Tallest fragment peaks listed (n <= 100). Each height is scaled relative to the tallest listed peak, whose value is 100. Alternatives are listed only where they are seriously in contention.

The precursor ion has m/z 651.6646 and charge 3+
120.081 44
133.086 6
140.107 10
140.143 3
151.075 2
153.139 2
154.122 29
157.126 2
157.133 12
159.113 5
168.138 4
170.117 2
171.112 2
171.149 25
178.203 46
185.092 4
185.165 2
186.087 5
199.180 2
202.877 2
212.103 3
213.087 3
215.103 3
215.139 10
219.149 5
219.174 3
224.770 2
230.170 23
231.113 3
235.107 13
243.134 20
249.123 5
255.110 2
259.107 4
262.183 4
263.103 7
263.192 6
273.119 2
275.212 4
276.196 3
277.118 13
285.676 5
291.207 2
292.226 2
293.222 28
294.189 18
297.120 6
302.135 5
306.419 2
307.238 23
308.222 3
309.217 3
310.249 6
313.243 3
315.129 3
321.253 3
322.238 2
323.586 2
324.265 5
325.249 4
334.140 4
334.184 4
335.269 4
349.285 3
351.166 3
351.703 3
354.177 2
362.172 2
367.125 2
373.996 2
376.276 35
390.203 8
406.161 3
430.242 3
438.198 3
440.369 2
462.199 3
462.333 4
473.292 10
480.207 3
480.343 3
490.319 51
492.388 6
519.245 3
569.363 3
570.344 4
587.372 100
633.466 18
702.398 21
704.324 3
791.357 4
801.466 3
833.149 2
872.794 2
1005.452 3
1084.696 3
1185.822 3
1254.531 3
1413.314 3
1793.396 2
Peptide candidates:
* IEFEGQSVDFVDPNK(tmt)	high
Modified residues: a TMT 6/10/11-plex tag on K15 | Calculated mass: 1951.9730 Da | Matched intensity: 57% | Cleavages seen: 11 of 14 | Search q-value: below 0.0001 | From protein: Carbamoyl-phosphate synthase [ammonia], mitochondrial (Cps1, Q8C196) | Protein positions: 183-197 | Taxon: Mus musculus | Residues whose order the peaks leave open: I1-E2, G5-Q6, V8-D9
Peak annotations: y3 at 587.372 | y2 at 490.319 | immonium F at 120.081 | y1 at 376.276 | whole tag at 230.170 | y4 at 702.398 | b2 at 243.134 | y3(2+) at 294.189 | int DF-CO at 235.107 | int EF at 277.118 | a2 at 215.139 | y2-NH3 at 473.292 | b3 at 390.203 | int DF at 263.103 | int EGQ-H2O at 297.120 | int EF-CO at 249.123 | int GQ at 186.087 | y3-NH3(2+) at 285.676 | int SVD at 302.135 | y3-NH3 at 570.344 | int DP-CO at 185.092 | b7 at 791.357 | int EF-H2O at 259.107 | int FEG at 334.140 | int EFE at 406.161 | b6 at 704.324 | b4 at 519.245 | int VD at 215.103 | int PN at 212.103 | int FEGQ at 462.199 | b9 at 1005.452 | y5 at 801.466 | int DP at 213.087 | y4(2+) at 351.703 | y3-H2O at 569.363 | int EGQ at 315.129 | int VDF at 362.172 | int GQS-H2O at 255.110 | int GQS at 273.119

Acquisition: The biological material was derived from Mus musculus. Conditions of this sample: run type: fraction series; material: liver; genotype: Hlcs floxed; time: 24 h fasted; tmt mix: eGFP-injected control and iCre-injected Hlcs liver knockout; fraction: 22. Digest: trypsin. How were the spectra acquired? On Orbitrap Fusion Lumos, using HCD.